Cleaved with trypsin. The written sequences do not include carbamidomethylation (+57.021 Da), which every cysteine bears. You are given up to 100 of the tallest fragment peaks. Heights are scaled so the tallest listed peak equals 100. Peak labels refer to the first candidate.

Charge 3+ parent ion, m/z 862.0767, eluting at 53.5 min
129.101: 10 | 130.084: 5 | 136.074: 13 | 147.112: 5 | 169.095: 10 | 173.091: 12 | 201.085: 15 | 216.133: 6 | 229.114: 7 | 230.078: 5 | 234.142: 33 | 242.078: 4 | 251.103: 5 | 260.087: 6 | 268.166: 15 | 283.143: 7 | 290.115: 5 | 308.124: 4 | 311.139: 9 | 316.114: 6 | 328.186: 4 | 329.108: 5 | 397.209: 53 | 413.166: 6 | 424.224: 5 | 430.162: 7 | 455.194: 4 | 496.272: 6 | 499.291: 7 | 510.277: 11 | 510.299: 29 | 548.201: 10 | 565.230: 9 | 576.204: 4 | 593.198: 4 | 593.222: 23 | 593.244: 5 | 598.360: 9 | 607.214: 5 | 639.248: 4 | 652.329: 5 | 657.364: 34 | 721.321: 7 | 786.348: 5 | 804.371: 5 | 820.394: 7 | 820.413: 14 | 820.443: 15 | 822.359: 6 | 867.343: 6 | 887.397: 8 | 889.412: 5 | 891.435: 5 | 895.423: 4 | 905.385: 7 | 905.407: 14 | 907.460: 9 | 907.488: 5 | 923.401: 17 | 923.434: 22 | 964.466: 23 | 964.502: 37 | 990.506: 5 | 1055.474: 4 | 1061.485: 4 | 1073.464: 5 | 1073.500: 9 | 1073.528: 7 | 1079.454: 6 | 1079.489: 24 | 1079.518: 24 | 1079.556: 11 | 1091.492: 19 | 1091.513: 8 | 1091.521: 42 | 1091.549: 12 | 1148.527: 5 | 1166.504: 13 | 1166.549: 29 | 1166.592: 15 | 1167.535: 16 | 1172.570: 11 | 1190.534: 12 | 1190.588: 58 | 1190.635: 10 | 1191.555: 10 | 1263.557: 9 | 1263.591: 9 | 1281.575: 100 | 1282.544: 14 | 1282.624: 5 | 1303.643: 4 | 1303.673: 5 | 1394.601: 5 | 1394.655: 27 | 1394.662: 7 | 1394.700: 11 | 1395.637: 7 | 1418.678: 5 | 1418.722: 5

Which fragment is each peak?
* 147.112 = y1
* 234.142 = y2
* 397.209 = y3
* 510.299 = y4
* 657.364 = y5
* 820.413 = y6
* 907.460 = y7
* 964.466 = y8
* 1079.518 = y9
* 1166.549 = y10
* 1281.575 = y11
* 1394.655 = y12
* 201.085 = b2
* 316.114 = b3
* 430.162 = b4
* 593.222 = b5
* 721.321 = b6
* 822.359 = b7
* 923.401 = b8
* 1091.492 = b10
* 1190.588 = b11
* 1303.643 = b12
* 652.329 = b12++
* 1418.678 = b13
* 129.101 = y1-H2O
* 130.084 = y1-NH3
* 216.133 = y2-H2O
* 1061.485 = y9-H2O
* 1148.527 = y10-H2O
* 1263.557 = y11-H2O
* 923.434 = y17-H2O++
* 576.204 = b5-NH3
* 905.407 = b8-H2O
* 1073.500 = b10-H2O
* 1172.570 = b11-H2O
* 1167.535 = b21-NH3++
* 173.091 = a2
* 565.230 = a5
* 169.095 = internal PA
* 230.078 = internal DN
* 242.078 = internal SDG-H2O
* 251.103 = internal SY
* 260.087 = internal SDG
* 268.166 = internal PAV
* 283.143 = internal YF-CO
* 290.115 = internal GSY-H2O
* 308.124 = internal GSY
* 311.139 = internal YF
* 328.186 = internal VLD
* 424.224 = internal YFL
* 455.194 = internal GSYF
* 136.074 = imm. Y

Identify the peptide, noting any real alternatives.
AEDNYKTTPAVLDSDGSYFLYSK
Confidence: 99%

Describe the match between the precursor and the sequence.
The calculated m/z is 862.0745, so the error is +2.5 ppm.

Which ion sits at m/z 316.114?
That peak, m/z 316.114, is b3: the first 3 residues (AED), charge 1+.

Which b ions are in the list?
b2, b3, b4, b5, b6, b7, b8, b10, b11, b12 and b13.